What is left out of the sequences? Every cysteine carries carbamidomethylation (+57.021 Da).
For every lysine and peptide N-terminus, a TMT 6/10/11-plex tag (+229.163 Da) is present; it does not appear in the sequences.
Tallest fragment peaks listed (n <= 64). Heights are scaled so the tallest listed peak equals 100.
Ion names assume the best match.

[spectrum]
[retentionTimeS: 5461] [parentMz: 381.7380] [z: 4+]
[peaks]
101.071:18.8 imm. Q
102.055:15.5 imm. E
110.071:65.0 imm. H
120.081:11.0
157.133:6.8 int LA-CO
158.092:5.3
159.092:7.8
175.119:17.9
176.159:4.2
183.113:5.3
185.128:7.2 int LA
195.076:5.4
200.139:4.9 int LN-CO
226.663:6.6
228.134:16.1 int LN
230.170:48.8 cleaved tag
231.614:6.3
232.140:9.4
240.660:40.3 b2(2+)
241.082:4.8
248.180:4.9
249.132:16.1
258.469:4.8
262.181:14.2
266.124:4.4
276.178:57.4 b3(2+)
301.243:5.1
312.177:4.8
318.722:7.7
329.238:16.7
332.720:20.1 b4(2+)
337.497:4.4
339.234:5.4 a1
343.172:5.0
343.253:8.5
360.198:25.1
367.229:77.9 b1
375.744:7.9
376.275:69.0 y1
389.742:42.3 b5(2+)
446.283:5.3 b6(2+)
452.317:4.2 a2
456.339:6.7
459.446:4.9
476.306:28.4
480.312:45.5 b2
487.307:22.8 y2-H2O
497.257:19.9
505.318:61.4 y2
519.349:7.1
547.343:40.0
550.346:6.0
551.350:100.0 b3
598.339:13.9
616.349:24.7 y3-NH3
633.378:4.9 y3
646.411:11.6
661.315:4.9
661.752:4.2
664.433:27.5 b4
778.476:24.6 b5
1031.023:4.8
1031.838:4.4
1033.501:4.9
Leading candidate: HLALNLQEK
Confidence: 0.99
Mods: only the fixed ones | Monoisotopic mass: 1522.9237 Da | Error: -0.5 ppm | Backbone bonds with an ion: 8 of 8 | Source protein: Structural maintenance of chromosomes protein 1A (Smc1a, Q9CU62) | Organism: Mus musculus | Observed mass: 1522.923 Da

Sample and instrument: The sample was sourced from Mus musculus. Sample conditions: material: primary lung fibroblasts; tmt channels: control, hypoosmotic, hyperosmotic, low temperature, high temperature (duplicates) mixed in one run. The proteins had been digested by trypsin. Instrument: Q Exactive; fragmentation: HCD.